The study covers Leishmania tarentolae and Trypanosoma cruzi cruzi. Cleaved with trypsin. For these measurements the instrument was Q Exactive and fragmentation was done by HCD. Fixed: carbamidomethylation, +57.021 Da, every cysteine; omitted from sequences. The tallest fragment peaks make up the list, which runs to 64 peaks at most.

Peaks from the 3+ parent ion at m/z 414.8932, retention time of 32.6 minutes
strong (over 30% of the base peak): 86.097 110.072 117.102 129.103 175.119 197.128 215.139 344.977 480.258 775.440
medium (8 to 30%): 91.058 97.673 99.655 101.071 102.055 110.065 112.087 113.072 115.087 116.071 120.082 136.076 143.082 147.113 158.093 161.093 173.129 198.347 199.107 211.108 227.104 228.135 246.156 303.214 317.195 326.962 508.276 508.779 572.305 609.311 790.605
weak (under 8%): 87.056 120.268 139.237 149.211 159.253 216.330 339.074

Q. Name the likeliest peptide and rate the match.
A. VQLRHEYAAR, 99%

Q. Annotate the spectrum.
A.
- immonium L/I, 86.10
- immonium H, 110.07
- y1, 175.12
- y4, 480.26
- immonium E, 102.06
- immonium Y, 136.08
- b2, 228.14
- y8^2+ isotope, 508.78
- y3, 317.20
- y8^2+, 508.28
- b2-NH3, 211.11
- y9^2+, 572.31
- immonium Q, 101.07
- y2, 246.16
- y1-NH3, 158.09
- immonium R-NH3, 112.09

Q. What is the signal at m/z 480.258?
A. Ion: y4. m/z: 480.258. Corresponds to the last 4 residues (YAAR), charge 1+.

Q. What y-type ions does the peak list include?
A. y1, y2, y3, y4, y8 and y9.

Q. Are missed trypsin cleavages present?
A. Yes, 1; the enzyme did not cut after R4.